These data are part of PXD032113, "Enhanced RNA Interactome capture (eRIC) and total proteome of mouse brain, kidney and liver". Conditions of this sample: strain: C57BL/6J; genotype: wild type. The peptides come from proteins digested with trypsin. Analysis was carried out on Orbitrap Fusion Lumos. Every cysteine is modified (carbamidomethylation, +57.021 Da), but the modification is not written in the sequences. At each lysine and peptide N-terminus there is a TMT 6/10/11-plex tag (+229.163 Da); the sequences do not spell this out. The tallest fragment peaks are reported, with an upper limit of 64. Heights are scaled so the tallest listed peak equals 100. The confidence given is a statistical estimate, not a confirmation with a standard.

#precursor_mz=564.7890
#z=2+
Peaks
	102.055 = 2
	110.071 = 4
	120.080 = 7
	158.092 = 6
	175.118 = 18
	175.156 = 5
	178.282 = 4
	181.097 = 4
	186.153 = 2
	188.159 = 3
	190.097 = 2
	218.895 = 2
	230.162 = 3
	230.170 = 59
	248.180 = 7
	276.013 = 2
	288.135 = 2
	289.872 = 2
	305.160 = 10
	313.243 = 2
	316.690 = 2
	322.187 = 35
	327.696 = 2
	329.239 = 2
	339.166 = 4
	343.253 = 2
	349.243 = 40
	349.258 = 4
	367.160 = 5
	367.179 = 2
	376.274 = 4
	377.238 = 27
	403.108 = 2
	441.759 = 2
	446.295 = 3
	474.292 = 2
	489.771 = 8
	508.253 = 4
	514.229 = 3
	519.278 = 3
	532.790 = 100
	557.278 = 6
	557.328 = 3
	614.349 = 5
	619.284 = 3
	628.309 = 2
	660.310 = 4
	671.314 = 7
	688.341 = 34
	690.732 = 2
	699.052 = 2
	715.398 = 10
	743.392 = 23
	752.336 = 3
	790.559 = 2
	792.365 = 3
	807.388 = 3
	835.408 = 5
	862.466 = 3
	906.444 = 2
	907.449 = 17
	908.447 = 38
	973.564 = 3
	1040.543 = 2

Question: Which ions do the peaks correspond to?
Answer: 175.118: y1; 322.187: y2; 508.253: y4; 752.336: y6; 377.238: b1; 474.292: b2; 807.388: b5; 158.092: y1-NH3; 305.160: y2-NH3; 688.341: y6-CH4SO; 557.328: b3-CH4SO; 614.349: b4-CH4SO; 743.392: b5-CH4SO; 349.243: a1; 446.295: a2; 532.790: precursor-CH4SO++; 102.055: imm(E); 120.080: imm(F); 230.170: intact tag

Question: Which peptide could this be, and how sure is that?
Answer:
- FPM[Oxidation]GEFR, probability 95%

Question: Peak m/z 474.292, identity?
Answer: Peak m/z 474.292 -> b2: the first 2 residues (FP), charge 1+.

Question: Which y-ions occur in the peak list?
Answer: y1, y2, y4 and y6.

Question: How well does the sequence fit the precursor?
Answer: The theoretical value, m/z 564.7891, yields a relative error of -0.2 ppm.

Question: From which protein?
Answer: Zinc finger CCCH type containing 7B (Zc3h7b, F8VPP8), residues 885 to 891.